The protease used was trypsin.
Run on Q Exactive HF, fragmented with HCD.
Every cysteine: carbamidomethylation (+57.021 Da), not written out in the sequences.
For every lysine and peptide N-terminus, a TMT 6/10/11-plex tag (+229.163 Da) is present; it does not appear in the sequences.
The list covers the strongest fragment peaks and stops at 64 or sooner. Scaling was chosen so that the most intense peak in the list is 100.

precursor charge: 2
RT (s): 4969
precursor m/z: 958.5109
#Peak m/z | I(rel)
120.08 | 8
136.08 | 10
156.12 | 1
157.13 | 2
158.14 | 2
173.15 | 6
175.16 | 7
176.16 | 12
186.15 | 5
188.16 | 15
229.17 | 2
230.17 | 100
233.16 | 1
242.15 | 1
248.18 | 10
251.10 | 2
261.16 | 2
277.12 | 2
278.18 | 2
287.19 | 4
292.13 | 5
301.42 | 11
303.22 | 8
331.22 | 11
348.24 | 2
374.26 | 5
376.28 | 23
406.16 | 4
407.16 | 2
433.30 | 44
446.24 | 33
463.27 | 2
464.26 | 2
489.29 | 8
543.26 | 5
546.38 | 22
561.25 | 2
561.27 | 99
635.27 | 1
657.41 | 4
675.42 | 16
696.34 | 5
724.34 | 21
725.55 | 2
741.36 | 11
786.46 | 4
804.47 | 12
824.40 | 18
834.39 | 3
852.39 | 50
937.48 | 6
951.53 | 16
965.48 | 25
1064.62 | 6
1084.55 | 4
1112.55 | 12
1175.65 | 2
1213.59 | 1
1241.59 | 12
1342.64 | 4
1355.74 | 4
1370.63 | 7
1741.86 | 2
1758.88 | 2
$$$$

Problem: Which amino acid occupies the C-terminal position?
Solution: Lysine (K)

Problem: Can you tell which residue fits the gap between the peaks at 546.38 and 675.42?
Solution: Peak-to-peak difference 129.04; matches glutamate (E), residue mass 129.04.

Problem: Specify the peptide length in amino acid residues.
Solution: The peptide has 12 residues.

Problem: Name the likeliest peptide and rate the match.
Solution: TDDYQLFEELGK - high

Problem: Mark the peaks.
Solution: 120.08: imm F, 136.08: imm Y, 230.17: cleaved tag, 233.16: int(LF-CO), 242.15: int(QL), 261.16: int(LF), 277.12: int(FE), 292.13: int(YQ), 303.22: a1+, 331.22: b1+, 376.28: y1+, 406.16: int(FEE), 407.16: int(DYQ), 433.30: y2+, 446.24: b2+, 543.26: b3-H2O+, 546.38: y3+, 561.27: b3+, 657.41: y4-H2O+, 675.42: y4+, 696.34: a4+, 724.34: b4+, 786.46: y5-H2O+, 804.47: y5+, 824.40: a5+, 834.39: b5-H2O+, 852.39: b5+, 937.48: a6+, 951.53: y6+, 965.48: b6+, 1064.62: y7+, 1084.55: a7+, 1112.55: b7+, 1175.65: y8-NH3+, 1213.59: a8+, 1241.59: b8+, 1342.64: a9+, 1355.74: y9+, 1370.63: b9+